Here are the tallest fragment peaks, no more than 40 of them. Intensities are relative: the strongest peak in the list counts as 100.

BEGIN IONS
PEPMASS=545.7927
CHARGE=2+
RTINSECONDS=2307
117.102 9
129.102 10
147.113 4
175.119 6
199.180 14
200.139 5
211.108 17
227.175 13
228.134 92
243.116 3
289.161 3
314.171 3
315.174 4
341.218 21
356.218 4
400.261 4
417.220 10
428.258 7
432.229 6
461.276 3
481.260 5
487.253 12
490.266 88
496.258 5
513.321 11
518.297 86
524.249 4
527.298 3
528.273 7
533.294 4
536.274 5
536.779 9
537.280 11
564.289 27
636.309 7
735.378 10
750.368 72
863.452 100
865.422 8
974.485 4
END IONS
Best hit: VQIWFQNR [almost certain, 99%]
Modified residues: none
Elemental formula: C51H75N15O12
Calculated monoisotopic mass: 1089.5720 Da
Precursor neutral mass: 1089.571 Da
Fragment matches: 175.119 = y1, 200.139 = a2, 211.108 = b2-NH3, 228.134 = b2, 289.161 = y2, 341.218 = b3, 417.220 = y3, 432.229 = y6²⁺, 496.258 = y7²⁺, 527.298 = b4, 537.280 = precursor-NH3²⁺, 564.289 = y4, 750.368 = y5, 863.452 = y6, 974.485 = y7-NH3

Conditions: Fragmentation mode: HCD. No biological sample was used; the peptides were synthesised.